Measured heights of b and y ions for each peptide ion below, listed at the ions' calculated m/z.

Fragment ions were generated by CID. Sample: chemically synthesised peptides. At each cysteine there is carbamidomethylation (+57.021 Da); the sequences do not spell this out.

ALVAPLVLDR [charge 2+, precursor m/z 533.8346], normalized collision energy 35
185.128 [14](b2) 284.197 [30](b3) 290.146 [4](y2) 355.234 [39](b4) 356.721 [16](y6++)
392.240 [7](y7++) 403.230 [7](y3) 441.774 [26](y8++) 452.287 [4](b5) 498.316 [8](y9++)
502.298 [8](y4) 565.371 [3](b6) 615.382 [2](y5) 664.439 [6](b7) 712.435 [100](y6)
777.523 [5](b8) 783.472 [46](y7) 882.541 [46](y8)

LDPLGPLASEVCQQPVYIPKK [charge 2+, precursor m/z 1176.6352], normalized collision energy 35
372.261 [4](y3) 485.345 [3](y4) 648.408 [2](y5) 777.451 [4](b8) 844.529 [8](y7)
864.483 [2](b9) 929.001 [6](y16++) 957.511 [11](y17++) 972.588 [3](y8) 993.525 [2](b10)
1062.580 [100](y19++) 1092.594 [3](b11) 1100.646 [2](y9) 1120.093 [1](y20++) 1252.624 [1](b12)
1260.677 [6](y10) 1359.745 [5](y11) 1488.788 [3](y12) 1508.741 [6](b14) 1575.820 [12](y13)
1646.857 [3](y14) 1704.863 [2](b16) 1856.994 [2](y16) 1867.926 [3](b17) 1914.015 [2](y17)
1981.010 [7](b18)

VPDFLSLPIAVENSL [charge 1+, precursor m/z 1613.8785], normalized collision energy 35
561.288 [2](y5) 572.308 [2](b5) 632.325 [2](y6) 659.340 [1](b6) 772.424 [14](b7)
842.462 [100](y8) 869.477 [2](b8) 955.546 [16](y9) 982.561 [15](b9) 1042.578 [8](y10)
1053.598 [16](b10) 1152.666 [25](b11) 1155.662 [3](y11) 1281.709 [14](b12) 1302.730 [5](y12)
1395.752 [17](b13) 1417.757 [3](y13) 1482.784 [23](b14) 1514.810 [6](y14)

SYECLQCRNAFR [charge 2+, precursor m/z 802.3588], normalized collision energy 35
251.103 [5](b2) 322.187 [5](y2) 380.145 [6](b3) 393.224 [11](y3) 412.203 [2](y6++)
507.267 [22](y4) 532.775 [6](y8++) 540.176 [5](b4) 549.229 [2](b8++) 612.790 [100](y9++)
641.769 [6](b10++) 653.260 [4](b5) 663.369 [3](y5) 677.311 [6](y10++) 715.303 [2](b11++)
758.843 [7](y11++) 781.319 [17](b6) 823.399 [3](y6) 941.349 [3](b7) 951.458 [2](y7)
1097.450 [13](b8) 1211.493 [7](b9) 1282.530 [15](b10) 1429.599 [35](b11)